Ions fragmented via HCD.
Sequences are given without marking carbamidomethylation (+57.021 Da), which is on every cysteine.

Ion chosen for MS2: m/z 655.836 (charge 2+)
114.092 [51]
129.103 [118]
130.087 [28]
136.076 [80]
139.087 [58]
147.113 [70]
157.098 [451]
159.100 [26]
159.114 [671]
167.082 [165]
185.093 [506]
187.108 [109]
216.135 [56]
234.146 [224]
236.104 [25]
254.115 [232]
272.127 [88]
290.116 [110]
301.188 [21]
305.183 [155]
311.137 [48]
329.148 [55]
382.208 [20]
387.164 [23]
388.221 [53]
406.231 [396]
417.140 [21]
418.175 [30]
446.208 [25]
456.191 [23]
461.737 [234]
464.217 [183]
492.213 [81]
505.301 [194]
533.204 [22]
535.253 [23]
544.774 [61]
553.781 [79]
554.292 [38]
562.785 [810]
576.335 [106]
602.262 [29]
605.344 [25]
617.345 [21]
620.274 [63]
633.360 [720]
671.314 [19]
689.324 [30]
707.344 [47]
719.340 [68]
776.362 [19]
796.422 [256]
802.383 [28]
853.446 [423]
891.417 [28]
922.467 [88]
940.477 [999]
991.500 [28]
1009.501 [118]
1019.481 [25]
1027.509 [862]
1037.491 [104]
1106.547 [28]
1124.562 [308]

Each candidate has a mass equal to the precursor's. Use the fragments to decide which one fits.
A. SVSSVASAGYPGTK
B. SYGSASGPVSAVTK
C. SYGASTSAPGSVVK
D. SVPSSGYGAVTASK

(D)
A count of matched b and y ions gives 5 for A, 2 for B, 1 for C and 14 for D.

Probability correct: 0.99
Marked peaks:
| m/z | ion |
|---|---|
| 147.11 | y1 |
| 234.15 | y2 |
| 305.18 | y3 |
| 406.23 | y4 |
| 505.30 | y5 |
| 576.34 | y6 |
| 633.36 | y7 |
| 796.42 | y8 |
| 853.45 | y9 |
| 940.48 | y10 |
| 1027.51 | y11 |
| 1124.56 | y12 |
| 562.79 | y12++ |
| 187.11 | b2 |
| 129.10 | y1-H2O |
| 130.09 | y1-NH3 |
| 216.14 | y2-H2O |
| 388.22 | y4-H2O |
| 922.47 | y10-H2O |
| 461.74 | y10-H2O++ |
| 1009.50 | y11-H2O |
| 1106.55 | y12-H2O |
| 553.78 | y12-H2O++ |
| 159.11 | a2 |
| 157.10 | PS-CO internal |
| 167.08 | PS-H2O internal |
| 185.09 | PS internal |
| 254.12 | PSS-H2O internal |
| 272.13 | PSS internal |
| 329.15 | PSSG internal |
| 492.21 | PSSGY internal |
| 136.08 | Y immonium |